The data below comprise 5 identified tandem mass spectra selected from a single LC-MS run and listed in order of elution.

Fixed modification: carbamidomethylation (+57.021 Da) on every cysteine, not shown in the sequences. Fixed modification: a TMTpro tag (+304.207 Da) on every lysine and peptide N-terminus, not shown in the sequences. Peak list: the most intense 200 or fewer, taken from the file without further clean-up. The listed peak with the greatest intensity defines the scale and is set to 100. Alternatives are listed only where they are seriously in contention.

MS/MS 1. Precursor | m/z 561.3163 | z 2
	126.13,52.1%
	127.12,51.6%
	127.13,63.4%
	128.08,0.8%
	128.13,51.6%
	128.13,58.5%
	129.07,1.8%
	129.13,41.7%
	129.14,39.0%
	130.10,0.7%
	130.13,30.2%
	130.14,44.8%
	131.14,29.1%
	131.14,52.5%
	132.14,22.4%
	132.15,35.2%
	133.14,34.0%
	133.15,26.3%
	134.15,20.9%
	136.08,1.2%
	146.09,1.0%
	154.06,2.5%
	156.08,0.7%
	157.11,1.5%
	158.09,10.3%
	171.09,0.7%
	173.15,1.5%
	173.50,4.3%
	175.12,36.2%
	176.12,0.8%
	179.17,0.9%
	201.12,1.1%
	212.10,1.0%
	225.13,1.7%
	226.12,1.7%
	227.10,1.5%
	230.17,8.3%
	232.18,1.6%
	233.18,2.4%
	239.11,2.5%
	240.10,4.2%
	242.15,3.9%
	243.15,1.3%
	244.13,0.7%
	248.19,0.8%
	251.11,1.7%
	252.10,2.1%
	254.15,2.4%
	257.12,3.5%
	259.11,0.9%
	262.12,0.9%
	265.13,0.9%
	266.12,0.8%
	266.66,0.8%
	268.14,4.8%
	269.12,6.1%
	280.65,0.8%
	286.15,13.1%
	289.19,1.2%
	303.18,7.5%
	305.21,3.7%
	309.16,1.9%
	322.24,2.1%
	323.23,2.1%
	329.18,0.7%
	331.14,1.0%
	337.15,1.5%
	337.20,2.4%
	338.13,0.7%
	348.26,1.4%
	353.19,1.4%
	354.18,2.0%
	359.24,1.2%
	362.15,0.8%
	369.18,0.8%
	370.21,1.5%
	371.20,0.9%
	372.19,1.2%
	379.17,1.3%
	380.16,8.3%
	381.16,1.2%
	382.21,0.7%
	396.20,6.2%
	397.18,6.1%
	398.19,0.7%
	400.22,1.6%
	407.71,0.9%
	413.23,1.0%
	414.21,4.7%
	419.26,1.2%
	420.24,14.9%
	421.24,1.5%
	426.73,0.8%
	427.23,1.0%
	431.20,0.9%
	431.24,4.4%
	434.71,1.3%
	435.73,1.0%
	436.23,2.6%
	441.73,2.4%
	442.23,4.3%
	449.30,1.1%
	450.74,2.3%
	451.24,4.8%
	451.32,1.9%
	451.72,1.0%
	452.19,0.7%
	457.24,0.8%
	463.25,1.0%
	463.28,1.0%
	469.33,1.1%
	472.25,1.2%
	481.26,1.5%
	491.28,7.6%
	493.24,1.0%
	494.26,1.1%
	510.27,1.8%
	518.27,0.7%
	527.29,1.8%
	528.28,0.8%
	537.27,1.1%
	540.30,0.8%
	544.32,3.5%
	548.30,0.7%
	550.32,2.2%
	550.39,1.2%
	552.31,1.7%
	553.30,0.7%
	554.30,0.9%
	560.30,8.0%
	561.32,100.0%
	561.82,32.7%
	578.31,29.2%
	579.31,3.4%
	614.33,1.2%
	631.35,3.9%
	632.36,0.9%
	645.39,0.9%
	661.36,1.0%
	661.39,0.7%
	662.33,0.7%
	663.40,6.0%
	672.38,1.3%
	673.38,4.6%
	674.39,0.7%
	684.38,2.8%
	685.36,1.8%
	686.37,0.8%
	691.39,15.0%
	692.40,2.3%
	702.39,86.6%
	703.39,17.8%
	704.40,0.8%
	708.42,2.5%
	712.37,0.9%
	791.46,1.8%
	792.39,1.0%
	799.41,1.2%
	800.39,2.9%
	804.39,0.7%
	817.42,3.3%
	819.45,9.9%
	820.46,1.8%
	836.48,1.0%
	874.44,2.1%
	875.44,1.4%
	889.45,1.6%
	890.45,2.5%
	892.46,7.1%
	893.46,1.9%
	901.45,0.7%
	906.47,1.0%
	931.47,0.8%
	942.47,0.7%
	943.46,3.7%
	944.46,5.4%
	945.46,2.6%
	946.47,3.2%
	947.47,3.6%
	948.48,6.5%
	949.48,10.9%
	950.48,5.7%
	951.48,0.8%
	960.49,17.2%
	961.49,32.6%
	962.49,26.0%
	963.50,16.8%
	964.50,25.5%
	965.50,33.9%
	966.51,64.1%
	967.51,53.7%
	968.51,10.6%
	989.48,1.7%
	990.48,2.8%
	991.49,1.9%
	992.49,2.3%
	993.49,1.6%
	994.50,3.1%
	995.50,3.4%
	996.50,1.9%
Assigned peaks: reporter ion 126.13 | reporter ion 127.12 | reporter ion 127.13 | reporter ion 128.13 | reporter ion 128.13 | reporter ion 129.13 | reporter ion 129.14 | reporter ion 130.13 | reporter ion 130.14 | reporter ion 131.14 | reporter ion 131.14 | reporter ion 132.14 | reporter ion 132.15 | reporter ion 133.14 | reporter ion 133.15 | reporter ion 134.15 | y1-H2O 157.11 | y1-NH3 158.09 | y1 175.12 | y1 M+1 176.12 | SL internal 201.12 | LQ internal 242.15 | QQ internal 257.12 | y2-NH3 286.15 | y2 303.18 | cleaved tag 305.21 | SLQ internal 329.18 | LQQ internal 370.21 | ASLQ internal 400.22 | y3-H2O 413.23 | y3-NH3 414.21 | b1 420.24 | b1 M+1 421.24 | y3 431.24 | SLQQ internal 457.24 | a2 463.28 | b2 491.28 | y4-NH3 527.29 | y4 544.32 | a3 550.32 | parent-H2O²⁺ 552.31 | parent²⁺ 561.32 | parent²⁺ M+1 561.82 | b3 578.31 | b3 M+1 579.31 | y5-NH3 614.33 | y5 631.35 | y5 M+1 632.36 | a4 663.40 | b4-H2O 673.38 | b4-H2O M+1 674.39 | y6-H2O 684.38 | y6-NH3 685.36 | y6-NH3 M+1 686.37 | b4 691.39 | b4 M+1 692.40 | y6 702.39 | y6 M+1 703.39 | y6 M+2 704.40 | a5 791.46 | b5 819.45 | b5 M+1 820.46
Sequences that fit:
* DASLQQR | confident
Chemical formula: C40[13C]7H81N13[15N]2O16 | Precursor neutral mass: 1120.618 Da

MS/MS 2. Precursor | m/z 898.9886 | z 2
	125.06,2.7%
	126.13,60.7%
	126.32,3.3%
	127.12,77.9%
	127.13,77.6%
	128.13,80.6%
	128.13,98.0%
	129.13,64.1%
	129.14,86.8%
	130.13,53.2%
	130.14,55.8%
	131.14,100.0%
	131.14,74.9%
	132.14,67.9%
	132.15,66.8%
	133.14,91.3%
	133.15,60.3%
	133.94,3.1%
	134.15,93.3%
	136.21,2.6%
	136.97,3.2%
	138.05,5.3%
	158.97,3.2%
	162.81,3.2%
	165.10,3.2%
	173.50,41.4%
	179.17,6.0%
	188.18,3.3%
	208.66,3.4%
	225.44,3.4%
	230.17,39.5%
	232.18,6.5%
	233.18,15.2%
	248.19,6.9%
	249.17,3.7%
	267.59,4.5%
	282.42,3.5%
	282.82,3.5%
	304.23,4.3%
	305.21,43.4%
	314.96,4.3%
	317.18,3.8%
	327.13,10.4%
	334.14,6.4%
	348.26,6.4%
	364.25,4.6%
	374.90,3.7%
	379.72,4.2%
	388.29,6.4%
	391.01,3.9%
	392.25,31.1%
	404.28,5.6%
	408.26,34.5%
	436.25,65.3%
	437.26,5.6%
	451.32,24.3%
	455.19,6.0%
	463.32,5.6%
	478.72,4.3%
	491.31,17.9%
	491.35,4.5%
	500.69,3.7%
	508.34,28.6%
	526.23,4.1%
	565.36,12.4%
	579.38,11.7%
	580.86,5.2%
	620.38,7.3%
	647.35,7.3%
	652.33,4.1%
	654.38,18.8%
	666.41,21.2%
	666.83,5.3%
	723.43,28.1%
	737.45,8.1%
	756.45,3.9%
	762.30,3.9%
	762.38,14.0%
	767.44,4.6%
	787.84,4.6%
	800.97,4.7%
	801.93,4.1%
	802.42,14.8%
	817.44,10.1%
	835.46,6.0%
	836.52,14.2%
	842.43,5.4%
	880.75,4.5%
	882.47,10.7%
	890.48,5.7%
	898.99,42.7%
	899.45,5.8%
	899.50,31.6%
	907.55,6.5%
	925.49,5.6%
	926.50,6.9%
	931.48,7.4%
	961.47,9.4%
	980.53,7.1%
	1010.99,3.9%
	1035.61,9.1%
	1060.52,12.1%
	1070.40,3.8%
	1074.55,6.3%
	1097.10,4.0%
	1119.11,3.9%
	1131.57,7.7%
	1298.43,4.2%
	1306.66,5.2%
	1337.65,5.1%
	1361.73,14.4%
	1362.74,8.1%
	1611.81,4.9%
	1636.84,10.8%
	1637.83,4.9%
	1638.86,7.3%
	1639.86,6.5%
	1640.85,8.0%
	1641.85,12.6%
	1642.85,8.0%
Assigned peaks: reporter ion 126.13 | reporter ion 127.12 | reporter ion 127.13 | reporter ion 128.13 | reporter ion 128.13 | reporter ion 129.13 | reporter ion 129.14 | reporter ion 130.13 | reporter ion 130.14 | reporter ion 131.14 | reporter ion 131.14 | reporter ion 132.14 | reporter ion 132.15 | reporter ion 133.14 | reporter ion 133.15 | reporter ion 134.15 | cleaved tag 305.21 | PND internal 327.13 | a1 408.26 | b1 436.25 | b1 M+1 437.26 | y1 451.32 | PNDQ internal 455.19 | y2-NH3 491.31 | y2 508.34 | PNDQA internal 526.23 | y3 579.38 | b3 647.35 | y4 666.41 | y5 723.43 | b4 762.38 | y6 836.52 | parent-NH3²⁺ 890.48 | parent²⁺ 898.99 | parent²⁺ M+1 899.50 | y7 907.55 | b6 961.47 | y8 1035.61 | b7 1074.55 | y11 1361.73 | y11 M+1 1362.74
Sequences that fit:
* MPNDQALGSAGK | probable
Chemical formula: C64[13C]14H131N17[15N]4O24S | Precursor neutral mass: 1795.963 Da

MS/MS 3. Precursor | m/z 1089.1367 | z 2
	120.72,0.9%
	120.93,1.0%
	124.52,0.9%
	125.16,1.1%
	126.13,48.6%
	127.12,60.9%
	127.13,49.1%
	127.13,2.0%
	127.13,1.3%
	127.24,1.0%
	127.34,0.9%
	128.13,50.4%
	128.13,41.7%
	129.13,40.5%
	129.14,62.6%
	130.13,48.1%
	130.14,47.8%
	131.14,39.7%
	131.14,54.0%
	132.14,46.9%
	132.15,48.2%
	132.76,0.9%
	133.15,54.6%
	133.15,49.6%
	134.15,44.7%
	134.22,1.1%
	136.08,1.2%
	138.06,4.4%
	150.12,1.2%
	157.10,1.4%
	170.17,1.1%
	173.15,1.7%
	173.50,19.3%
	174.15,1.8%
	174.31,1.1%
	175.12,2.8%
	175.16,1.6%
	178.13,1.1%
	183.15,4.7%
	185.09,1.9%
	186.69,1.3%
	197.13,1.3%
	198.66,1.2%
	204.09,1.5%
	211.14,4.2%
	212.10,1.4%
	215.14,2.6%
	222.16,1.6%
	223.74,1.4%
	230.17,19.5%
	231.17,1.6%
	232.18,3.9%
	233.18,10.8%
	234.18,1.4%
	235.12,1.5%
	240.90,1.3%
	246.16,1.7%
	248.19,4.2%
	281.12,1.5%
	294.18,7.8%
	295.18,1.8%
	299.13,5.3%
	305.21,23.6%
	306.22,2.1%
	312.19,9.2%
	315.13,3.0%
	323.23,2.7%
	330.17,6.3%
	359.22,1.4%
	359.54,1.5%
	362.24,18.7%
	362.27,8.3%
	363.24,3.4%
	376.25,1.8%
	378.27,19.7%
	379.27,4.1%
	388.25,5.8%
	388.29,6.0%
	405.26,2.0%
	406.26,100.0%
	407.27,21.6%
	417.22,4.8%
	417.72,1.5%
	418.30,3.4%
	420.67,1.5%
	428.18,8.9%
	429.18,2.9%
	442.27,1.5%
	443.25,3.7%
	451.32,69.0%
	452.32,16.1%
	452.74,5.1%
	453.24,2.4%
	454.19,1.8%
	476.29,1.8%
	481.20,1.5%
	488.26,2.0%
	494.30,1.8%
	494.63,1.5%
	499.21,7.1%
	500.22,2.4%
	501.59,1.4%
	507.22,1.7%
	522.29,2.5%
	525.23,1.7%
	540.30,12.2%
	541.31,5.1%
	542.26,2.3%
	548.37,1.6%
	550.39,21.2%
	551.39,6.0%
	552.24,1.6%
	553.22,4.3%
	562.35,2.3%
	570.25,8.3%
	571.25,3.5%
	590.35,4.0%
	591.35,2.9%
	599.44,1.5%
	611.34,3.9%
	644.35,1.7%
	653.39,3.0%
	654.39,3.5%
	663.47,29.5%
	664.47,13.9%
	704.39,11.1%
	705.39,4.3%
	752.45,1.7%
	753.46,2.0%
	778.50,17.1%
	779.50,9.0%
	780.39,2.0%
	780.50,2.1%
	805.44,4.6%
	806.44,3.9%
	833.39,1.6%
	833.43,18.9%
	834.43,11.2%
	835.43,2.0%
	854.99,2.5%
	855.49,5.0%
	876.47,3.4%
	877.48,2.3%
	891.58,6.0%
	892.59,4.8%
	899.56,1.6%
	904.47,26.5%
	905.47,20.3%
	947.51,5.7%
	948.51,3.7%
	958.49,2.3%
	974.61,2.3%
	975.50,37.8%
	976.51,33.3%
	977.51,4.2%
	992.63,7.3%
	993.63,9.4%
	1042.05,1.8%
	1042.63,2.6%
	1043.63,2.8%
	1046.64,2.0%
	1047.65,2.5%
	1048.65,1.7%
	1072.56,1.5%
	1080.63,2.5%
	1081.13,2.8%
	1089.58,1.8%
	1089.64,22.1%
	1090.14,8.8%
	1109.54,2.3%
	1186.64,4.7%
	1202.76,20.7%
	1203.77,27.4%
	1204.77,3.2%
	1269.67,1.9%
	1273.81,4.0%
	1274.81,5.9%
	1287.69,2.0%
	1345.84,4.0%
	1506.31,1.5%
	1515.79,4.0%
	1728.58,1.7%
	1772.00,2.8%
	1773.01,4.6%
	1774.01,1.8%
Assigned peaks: reporter ion 126.13 | reporter ion 127.12 | reporter ion 127.13 | reporter ion 127.13 | reporter ion 127.13 | reporter ion 128.13 | reporter ion 128.13 | reporter ion 129.13 | reporter ion 129.14 | reporter ion 130.13 | reporter ion 130.14 | reporter ion 131.14 | reporter ion 131.14 | reporter ion 132.14 | reporter ion 132.15 | reporter ion 133.15 | reporter ion 133.15 | reporter ion 134.15 | PS-CO internal 157.10 | PI-CO internal 183.15 | PS internal 185.09 | IT-H2O internal 197.13 | PI internal 211.14 | IT internal 215.14 | PSN-H2O internal 281.12 | PIT-H2O internal 294.18 | PIT-H2O internal M+1 295.18 | PSN internal 299.13 | cleaved tag 305.21 | cleaved tag M+1 306.22 | PIT internal 312.19 | NEA internal 315.13 | TID internal 330.17 | a1 378.27 | a1 M+1 379.27 | b1 406.26 | b1 M+1 407.27 | PSNE internal 428.18 | PSNE internal M+1 429.18 | ITID internal 443.25 | y1 451.32 | y1 M+1 452.32 | PSNEA internal 499.21 | PSNEA internal M+1 500.22 | PITID internal 540.30 | PITID internal M+1 541.31 | y2 550.39 | y2 M+1 551.39 | a3 562.35 | PSNEAA internal 570.25 | PSNEAA internal M+1 571.25 | b3 590.35 | b3 M+1 591.35 | PITIDL internal 653.39 | y3 663.47 | y3 M+1 664.47 | b4 704.39 | b4 M+1 705.39 | y4 778.50 | y4 M+1 779.50 | y4 M+2 780.50 | a5 805.44 | a5 M+1 806.44 | b5 833.43 | b5 M+1 834.43 | b5 M+2 835.43 | a6 876.47 | a6 M+1 877.48 | y5 891.58 | y5 M+1 892.59 | b6 904.47 | b6 M+1 905.47 | a7 947.51 | a7 M+1 948.51 | b7-NH3 958.49 | b7 975.50 | b7 M+1 976.51 | b7 M+2 977.51 | y6 992.63 | b8 1072.56 | parent-NH3²⁺ 1080.63 | parent-NH3²⁺ M+1 1081.13 | y8 1202.76 | y8 M+1 1203.77 | y8 M+2 1204.77 | b10-NH3 1269.67 | y9 1273.81 | y9 M+1 1274.81 | y14 1772.00 | y14 M+1 1773.01 | y14 M+2 1774.01
Sequences that fit:
* TPSNEAAPITIDLVK | confident
Chemical formula: C85[13C]14H167N19[15N]4O30 | Precursor neutral mass: 2176.259 Da

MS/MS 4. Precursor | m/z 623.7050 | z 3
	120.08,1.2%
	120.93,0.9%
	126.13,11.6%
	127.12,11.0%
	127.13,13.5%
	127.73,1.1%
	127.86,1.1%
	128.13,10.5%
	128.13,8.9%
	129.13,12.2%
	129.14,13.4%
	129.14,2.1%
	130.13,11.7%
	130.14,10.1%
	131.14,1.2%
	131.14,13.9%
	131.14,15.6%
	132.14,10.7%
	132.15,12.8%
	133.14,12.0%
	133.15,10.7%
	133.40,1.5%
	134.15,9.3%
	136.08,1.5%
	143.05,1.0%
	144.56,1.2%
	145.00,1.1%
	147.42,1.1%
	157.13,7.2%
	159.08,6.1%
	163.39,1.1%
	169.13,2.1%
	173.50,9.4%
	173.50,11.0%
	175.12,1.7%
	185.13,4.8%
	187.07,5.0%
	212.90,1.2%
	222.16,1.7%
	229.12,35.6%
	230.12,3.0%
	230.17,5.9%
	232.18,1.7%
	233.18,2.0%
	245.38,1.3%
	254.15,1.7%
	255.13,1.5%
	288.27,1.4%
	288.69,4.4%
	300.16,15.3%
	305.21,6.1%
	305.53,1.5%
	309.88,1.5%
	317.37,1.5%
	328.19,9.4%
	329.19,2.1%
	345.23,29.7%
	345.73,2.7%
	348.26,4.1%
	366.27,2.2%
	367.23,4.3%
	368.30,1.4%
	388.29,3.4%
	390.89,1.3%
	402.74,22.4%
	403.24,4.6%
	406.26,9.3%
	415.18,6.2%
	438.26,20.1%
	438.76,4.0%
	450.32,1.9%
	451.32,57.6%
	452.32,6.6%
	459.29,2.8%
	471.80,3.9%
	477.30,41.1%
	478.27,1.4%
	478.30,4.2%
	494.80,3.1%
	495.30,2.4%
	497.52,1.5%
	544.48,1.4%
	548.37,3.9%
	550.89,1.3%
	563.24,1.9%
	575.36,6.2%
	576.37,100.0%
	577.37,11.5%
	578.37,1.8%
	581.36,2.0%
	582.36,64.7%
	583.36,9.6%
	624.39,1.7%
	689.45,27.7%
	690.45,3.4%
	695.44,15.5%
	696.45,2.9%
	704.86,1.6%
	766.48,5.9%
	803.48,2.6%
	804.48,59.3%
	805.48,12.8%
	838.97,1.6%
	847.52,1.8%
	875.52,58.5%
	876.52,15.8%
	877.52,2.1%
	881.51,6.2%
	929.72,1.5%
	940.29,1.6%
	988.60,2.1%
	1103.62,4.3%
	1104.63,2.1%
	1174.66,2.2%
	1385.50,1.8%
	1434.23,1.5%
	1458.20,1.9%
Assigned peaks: reporter ion 126.13 | reporter ion 127.12 | reporter ion 127.13 | reporter ion 128.13 | reporter ion 128.13 | reporter ion 129.13 | reporter ion 129.14 | reporter ion 129.14 | reporter ion 130.13 | reporter ion 130.14 | reporter ion 131.14 | reporter ion 131.14 | reporter ion 131.14 | reporter ion 132.14 | reporter ion 132.15 | reporter ion 133.14 | reporter ion 133.15 | reporter ion 134.15 | AI-CO internal 157.13 | DA-CO internal 159.08 | AI internal 185.13 | DA internal 187.07 | LD internal 229.12 | LD internal M+1 230.12 | LDA internal 300.16 | cleaved tag 305.21 | VLD internal 328.19 | VLD internal M+1 329.19 | b1 406.26 | DAID internal 415.18 | y1 451.32 | y1 M+1 452.32 | b2-H2O 459.29 | b2 477.30 | b2 M+1 478.30 | a3 548.37 | b3 576.37 | b3 M+1 577.37 | b3 M+2 578.37 | y2 582.36 | y2 M+1 583.36 | b4 689.45 | b4 M+1 690.45 | y3 695.44 | y3 M+1 696.45 | y4 766.48 | b5 804.48 | b5 M+1 805.48 | a6 847.52 | b6 875.52 | b6 M+1 876.52 | b6 M+2 877.52 | y5 881.51 | b7 988.60 | b8 1103.62 | b8 M+1 1104.63 | b9 1174.66
Sequences that fit:
* TAVLDAIDALMK | confident
Chemical formula: C71[13C]14H147N15[15N]4O24S | Precursor neutral mass: 1868.093 Da

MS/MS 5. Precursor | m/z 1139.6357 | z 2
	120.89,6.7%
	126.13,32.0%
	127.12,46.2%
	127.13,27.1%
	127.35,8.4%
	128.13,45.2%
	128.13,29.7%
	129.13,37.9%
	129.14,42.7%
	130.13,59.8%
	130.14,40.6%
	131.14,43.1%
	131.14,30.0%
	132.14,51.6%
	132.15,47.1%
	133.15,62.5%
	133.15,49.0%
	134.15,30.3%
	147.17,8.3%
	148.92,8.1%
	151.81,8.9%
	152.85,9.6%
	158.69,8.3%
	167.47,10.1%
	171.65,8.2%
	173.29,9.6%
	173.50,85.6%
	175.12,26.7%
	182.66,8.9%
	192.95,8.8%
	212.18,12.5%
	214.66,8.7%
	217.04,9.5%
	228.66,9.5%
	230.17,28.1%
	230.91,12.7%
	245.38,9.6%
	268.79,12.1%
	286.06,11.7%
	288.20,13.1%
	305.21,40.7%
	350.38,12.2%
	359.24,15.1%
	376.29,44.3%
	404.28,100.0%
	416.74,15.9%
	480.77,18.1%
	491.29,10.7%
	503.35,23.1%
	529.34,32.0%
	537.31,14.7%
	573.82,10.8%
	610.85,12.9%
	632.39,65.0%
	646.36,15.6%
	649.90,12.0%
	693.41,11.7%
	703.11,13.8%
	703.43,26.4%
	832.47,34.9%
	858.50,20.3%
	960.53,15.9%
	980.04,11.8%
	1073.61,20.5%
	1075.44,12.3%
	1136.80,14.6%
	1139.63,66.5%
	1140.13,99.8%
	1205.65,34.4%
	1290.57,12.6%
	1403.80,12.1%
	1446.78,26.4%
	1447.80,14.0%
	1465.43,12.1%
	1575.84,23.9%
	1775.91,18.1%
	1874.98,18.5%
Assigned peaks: reporter ion 126.13 | reporter ion 127.12 | reporter ion 127.13 | reporter ion 128.13 | reporter ion 128.13 | reporter ion 129.13 | reporter ion 129.14 | reporter ion 130.13 | reporter ion 130.14 | reporter ion 131.14 | reporter ion 131.14 | reporter ion 132.14 | reporter ion 132.15 | reporter ion 133.15 | reporter ion 133.15 | reporter ion 134.15 | y1 175.12 | y2 288.20 | cleaved tag 305.21 | y3 359.24 | a1 376.29 | b1 404.28 | b2 503.35 | y5 529.34 | b3 632.39 | b4 703.43 | b5 832.47 | y8 858.50 | b6 960.53 | b7 1073.61 | parent²⁺ 1139.63 | parent²⁺ M+1 1140.13 | y11 1205.65 | y13 1446.78 | y14 1575.84 | y16 1775.91 | y17 1874.98
Sequences that fit:
* VVEAEQLFAEVTEVAALR | confident
Chemical formula: C96[13C]7H169N23[15N]2O32 | Precursor neutral mass: 2277.257 Da

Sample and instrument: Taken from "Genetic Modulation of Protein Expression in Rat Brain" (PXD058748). Sample: Rattus norvegicus. Recorded for this sample: material: whole brain. Digestion enzyme: trypsin. Data were collected with HCD fragmentation on Orbitrap Fusion.